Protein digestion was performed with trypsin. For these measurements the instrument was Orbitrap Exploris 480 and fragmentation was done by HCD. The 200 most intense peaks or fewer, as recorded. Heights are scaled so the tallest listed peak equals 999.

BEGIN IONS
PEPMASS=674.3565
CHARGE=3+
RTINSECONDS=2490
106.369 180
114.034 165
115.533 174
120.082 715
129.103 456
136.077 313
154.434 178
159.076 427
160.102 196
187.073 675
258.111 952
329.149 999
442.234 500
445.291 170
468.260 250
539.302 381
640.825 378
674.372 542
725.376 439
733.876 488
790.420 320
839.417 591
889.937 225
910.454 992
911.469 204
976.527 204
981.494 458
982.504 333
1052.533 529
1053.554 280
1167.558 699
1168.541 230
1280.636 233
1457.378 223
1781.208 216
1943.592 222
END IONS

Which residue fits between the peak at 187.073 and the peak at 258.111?
The residue mass of alanine (A) is 71.037, which matches the gap of 71.038.

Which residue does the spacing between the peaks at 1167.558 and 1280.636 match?
Observed 113.078, residue mass 113.084, matched to leucine or isoleucine (L/I).

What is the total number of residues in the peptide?
Peptide length = 21 residues.

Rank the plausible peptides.
* DAAALLSVIDAAANGEAGHVR - 0.99

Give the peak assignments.
725.376 → y7+
839.417 → y8+
910.454 → y9+
981.494 → y10+
1052.533 → y11+
1167.558 → y12+
1280.636 → y13+
640.825 → y13++
733.876 → y15++
790.420 → y16++
187.073 → b2+
258.111 → b3+
329.149 → b4+
442.234 → b5+
159.076 → a2+
982.504 → y10+ 13C

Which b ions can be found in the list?
b2, b3, b4 and b5.

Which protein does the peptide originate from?
Histidine kinase (C3Y92_00640, A0A4P6HHJ8, Solidesulfovibrio carbinolicus), residues 187 to 207.

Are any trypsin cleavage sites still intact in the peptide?
Zero missed sites.

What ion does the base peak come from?
Peak at m/z 329.149, assigned b4+: the first 4 residues (DAAA), charge 1+.